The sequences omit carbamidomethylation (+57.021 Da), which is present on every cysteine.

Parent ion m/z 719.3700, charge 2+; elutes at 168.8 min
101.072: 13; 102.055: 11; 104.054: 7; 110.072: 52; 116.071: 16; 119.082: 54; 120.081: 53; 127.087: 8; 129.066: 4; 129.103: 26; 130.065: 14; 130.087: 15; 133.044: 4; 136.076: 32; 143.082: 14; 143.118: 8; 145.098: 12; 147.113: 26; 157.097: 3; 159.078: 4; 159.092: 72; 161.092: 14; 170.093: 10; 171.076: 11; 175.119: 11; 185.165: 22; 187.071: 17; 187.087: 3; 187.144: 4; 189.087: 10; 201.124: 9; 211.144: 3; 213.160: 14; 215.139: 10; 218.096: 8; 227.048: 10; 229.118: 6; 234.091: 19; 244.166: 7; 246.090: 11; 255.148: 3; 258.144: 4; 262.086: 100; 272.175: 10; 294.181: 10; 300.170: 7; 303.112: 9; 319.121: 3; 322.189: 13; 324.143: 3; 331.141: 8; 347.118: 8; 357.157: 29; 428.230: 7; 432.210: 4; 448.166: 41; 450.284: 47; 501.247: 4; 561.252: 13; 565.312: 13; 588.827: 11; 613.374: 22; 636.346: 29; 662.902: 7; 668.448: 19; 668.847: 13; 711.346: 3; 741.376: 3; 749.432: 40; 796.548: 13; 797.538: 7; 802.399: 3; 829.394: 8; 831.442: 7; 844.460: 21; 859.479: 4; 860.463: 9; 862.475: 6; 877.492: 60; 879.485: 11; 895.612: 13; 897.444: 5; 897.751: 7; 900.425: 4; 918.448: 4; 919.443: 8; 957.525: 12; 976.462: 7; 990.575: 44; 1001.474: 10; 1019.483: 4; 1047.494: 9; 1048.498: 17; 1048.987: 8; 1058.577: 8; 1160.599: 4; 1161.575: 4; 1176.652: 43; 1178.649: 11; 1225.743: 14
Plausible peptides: {"TCWLQLADFRK": "99%"}
Formula: C65H100N18O17S; Precursor mass error: +1.4 ppm; From protein: Protein Wnt-5a (WNT5A, P41221); Protein positions: 251-261; Taxon: Homo sapiens; Precursor neutral mass: 1436.725 Da
Peak labels:
101.072	Imm-Q
120.081	Imm-F
129.103	y1-H2O
130.087	y1-NH3
133.044	Imm-C(cam)
147.113	y1
159.078	AD-CO internal
159.092	Imm-W
187.071	AD internal
234.091	a2
262.086	b2
272.175	WL-CO internal
300.170	WL internal
319.121	CW-CO internal
347.118	CW internal
428.230	WLQ internal
448.166	b3
450.284	y3
561.252	b4
565.312	y4
588.827	y9^2+
636.346	y5
668.847	y10^2+
749.432	y6
802.399	b6
859.479	y7-H2O
860.463	y7-NH3
877.492	y7
990.575	y8
1176.652	y9

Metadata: Organism: Homo sapiens. Recorded for this sample: material: cells; extract: HLA class I bound peptides (immunoprecipitation); fraction: SCX fraction 3. Fragmentation type: HCD.